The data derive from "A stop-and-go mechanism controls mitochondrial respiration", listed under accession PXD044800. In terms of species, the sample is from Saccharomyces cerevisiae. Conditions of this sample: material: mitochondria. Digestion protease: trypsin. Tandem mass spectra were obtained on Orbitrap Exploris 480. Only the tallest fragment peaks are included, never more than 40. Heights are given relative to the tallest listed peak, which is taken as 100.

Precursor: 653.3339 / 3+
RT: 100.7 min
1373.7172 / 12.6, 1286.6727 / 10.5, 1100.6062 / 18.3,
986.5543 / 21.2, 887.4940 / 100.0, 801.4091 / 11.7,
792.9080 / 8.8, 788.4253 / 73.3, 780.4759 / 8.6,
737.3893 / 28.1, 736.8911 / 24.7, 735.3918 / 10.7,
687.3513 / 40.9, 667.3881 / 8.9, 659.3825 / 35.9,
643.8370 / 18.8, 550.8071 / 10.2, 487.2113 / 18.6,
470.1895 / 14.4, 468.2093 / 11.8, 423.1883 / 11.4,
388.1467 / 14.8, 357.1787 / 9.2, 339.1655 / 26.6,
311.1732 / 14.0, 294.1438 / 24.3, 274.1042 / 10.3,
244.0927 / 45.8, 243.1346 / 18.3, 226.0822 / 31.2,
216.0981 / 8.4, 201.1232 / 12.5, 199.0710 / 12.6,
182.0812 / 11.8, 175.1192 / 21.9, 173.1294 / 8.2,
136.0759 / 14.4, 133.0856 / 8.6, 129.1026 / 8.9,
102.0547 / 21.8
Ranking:
  ENLEVSGENVVEADLK[Carbamidomethyl]R | weak, 60%
  ENLEVSGENVVEAD[Carbamidomethyl]LKR | very weak, 15%
The doubt is over which residue is modified.
Observed mass: 1956.980 Da
Assigned peaks, taking the likeliest candidate:
* 102.0547 = a1
* 175.1192 = y1
* 216.0981 = a2
* 226.0822 = b2-H2O
* 243.1346 = int(LE)
* 244.0927 = b2
* 274.1042 = int(SGE)
* 339.1655 = b3-H2O
* 357.1787 = b3
* 388.1467 = int(SGEN)
* 468.2093 = b4-H2O
* 550.8071 = y9 2+
* 643.8370 = y11 2+
* 659.3825 = y5
* 687.3513 = y12 2+
* 736.8911 = y13 2+
* 737.3893 = y13 2+ 13C
* 788.4253 = y6
* 801.4091 = y14 2+
* 887.4940 = y7
* 986.5543 = y8
* 1100.6062 = y9
* 1286.6727 = y11
* 1373.7172 = y12